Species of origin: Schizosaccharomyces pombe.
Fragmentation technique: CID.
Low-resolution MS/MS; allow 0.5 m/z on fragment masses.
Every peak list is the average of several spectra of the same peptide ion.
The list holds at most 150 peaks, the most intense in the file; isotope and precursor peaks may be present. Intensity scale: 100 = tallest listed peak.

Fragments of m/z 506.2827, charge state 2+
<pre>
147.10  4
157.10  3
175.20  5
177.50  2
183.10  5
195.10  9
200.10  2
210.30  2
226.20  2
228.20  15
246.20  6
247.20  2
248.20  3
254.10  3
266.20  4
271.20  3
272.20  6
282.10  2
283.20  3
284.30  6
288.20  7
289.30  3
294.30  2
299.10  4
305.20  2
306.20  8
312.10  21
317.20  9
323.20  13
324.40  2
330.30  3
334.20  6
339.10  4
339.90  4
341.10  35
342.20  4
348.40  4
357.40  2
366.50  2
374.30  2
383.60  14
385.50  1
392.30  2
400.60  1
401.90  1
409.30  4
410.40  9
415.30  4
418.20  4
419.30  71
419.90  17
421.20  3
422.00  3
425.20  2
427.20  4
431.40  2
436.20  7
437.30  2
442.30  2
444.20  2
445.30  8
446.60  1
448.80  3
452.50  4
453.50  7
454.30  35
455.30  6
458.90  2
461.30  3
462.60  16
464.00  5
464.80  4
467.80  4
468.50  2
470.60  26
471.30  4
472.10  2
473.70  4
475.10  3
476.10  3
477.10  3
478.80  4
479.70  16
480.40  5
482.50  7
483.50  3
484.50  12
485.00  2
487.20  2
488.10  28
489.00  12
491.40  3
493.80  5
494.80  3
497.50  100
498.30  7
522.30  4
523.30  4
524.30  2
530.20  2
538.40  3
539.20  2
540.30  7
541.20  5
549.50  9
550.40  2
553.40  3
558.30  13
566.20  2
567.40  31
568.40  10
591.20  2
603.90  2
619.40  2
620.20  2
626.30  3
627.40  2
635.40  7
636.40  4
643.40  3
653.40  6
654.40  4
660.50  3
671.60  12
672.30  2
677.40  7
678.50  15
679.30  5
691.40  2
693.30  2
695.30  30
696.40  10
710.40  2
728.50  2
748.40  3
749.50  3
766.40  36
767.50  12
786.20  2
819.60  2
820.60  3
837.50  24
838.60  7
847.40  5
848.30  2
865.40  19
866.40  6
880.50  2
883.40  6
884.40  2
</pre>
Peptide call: SSAAQILGHK (very high, 99%)
Modified residues: none
Molecular formula: C43H74N14O14
Explained intensity: 50%
Bonds covered: 8 of 9
Protein's organism: Schizosaccharomyces pombe
Residues whose order the peaks leave open: none
Fragment matches: 341.10 y3, 454.30 y4, 567.40 y5, 695.30 y6, 766.40 y7, 837.50 y8, 419.30 y8^2, 175.20 b2, 246.20 b3, 317.20 b4, 445.30 b5, 558.30 b6, 671.60 b7, 728.50 b8, 865.40 b9, 323.20 y3-H2O, 157.10 b2-H2O, 228.20 b3-H2O, 299.10 b4-H2O, 427.20 b5-H2O, 540.30 b6-H2O, 653.40 b7-H2O, 710.40 b8-H2O, 847.40 b9-H2O, 497.50 prec-H2O^2, 455.30 y4+i, 568.40 y5+i, 696.40 y6+i, 767.50 y7+i, 838.60 y8+i, 848.30 b9-H2O+i, 866.40 b9+i